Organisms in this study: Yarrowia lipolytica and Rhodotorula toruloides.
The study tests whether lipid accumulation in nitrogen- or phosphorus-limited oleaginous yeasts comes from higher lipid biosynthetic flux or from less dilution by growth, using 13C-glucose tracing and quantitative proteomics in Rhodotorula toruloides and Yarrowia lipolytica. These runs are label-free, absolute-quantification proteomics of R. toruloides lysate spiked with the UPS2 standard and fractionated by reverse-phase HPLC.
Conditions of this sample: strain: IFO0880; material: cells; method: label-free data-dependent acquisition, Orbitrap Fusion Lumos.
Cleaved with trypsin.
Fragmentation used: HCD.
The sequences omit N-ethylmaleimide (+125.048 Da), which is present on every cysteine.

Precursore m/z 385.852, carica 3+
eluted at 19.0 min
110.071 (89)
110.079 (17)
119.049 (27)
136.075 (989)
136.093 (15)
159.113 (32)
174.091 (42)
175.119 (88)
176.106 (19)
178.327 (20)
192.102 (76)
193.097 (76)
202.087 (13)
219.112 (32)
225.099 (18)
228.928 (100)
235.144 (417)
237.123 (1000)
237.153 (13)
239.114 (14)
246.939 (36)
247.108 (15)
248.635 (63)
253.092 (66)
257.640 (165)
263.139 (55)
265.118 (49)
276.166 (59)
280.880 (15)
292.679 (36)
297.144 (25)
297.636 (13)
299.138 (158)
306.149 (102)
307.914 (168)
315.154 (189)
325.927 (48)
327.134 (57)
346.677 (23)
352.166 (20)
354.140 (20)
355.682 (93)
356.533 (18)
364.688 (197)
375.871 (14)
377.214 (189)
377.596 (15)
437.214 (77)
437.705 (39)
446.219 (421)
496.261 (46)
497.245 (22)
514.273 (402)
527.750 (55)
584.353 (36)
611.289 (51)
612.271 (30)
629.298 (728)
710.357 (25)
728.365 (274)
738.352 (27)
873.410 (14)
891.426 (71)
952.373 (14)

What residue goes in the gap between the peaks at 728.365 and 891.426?
Gap 163.061: tyrosine (Y), residue mass 163.063.

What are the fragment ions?
imm(H) 110.071
imm(Y) 136.075
y1 175.119
DH-CO internal 225.099
YV-CO internal 235.144
a2 237.123
HT internal 239.114
b2-H2O 247.108
y4-H2O++ 248.635
DH internal 253.092
y4++ 257.640
YV internal 263.139
b2 265.118
y2 276.166
YY-CO internal 299.138
y5-H2O++ 306.149
y5++ 315.154
YY internal 327.134
DHT internal 354.140
y6-H2O++ 355.682
y6++ 364.688
y3 377.214
y7-H2O++ 437.214
y7-NH3++ 437.705
y7++ 446.219
y4-H2O 496.261
y4-NH3 497.245
y4 514.273
y8++ 527.750
y5-H2O 611.289
y5-NH3 612.271
y5 629.298
y6-H2O 710.357
y6 728.365
y7 891.426

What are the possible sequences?
  TYYVDHTTR, very strong, 99%